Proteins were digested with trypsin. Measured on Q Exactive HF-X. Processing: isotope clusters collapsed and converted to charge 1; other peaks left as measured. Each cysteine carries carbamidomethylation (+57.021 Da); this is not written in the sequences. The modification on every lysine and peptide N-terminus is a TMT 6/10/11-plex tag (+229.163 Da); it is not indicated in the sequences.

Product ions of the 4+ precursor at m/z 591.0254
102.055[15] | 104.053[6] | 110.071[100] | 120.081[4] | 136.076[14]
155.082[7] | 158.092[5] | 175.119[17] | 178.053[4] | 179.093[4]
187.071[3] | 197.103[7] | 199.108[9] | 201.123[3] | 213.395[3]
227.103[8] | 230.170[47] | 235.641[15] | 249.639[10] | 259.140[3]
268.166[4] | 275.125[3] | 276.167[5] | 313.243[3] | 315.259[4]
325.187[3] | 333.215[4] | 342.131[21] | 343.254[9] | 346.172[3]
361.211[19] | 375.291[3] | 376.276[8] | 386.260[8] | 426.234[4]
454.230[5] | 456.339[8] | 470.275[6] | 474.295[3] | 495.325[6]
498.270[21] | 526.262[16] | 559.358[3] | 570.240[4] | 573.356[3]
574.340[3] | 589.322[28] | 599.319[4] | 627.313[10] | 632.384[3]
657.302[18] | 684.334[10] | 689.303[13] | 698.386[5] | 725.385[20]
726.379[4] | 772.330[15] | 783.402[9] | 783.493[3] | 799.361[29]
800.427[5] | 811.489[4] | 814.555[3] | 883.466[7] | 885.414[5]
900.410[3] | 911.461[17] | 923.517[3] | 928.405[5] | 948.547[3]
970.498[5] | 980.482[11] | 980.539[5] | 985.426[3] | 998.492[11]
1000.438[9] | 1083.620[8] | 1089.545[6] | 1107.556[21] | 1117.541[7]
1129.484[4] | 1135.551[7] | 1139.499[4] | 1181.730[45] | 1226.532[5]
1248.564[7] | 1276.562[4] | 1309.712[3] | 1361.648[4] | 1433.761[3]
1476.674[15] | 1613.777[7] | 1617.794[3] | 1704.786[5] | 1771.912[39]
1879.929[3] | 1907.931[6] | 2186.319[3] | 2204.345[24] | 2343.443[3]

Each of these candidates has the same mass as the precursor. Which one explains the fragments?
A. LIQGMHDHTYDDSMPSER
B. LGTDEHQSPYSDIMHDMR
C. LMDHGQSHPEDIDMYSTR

Select C (LMDHGQSHPEDIDMYSTR). b and y ions with a match: 3 for A, 2 for B and 20 for C.

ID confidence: 0.99
Peak labels: 102.055 Imm-E, 104.053 Imm-M, 110.071 Imm-H, 136.076 Imm-Y, 158.092 y1-NH3, 175.119 y1, 230.170 intact tag, 259.140 y2-NH3, 276.167 y2, 315.259 a1, 342.131 internal PED, 343.254 b1, 346.172 y3-NH3, 474.295 b2, 526.262 y4, 570.240 internal PEDID, 589.322 b3, 657.302 y5, 698.386 a4, 726.379 b4, 772.330 y6, 783.402 b5, 883.466 a6, 885.414 y7, 911.461 b6, 970.498 a7, 980.482 b7-H2O, 998.492 b7, 1000.438 y8, 1107.556 a8, 1117.541 b8-H2O, 1129.484 y9, 1135.551 b8, 1226.532 y10, 1361.648 b10, 1476.674 b11, 1704.786 b13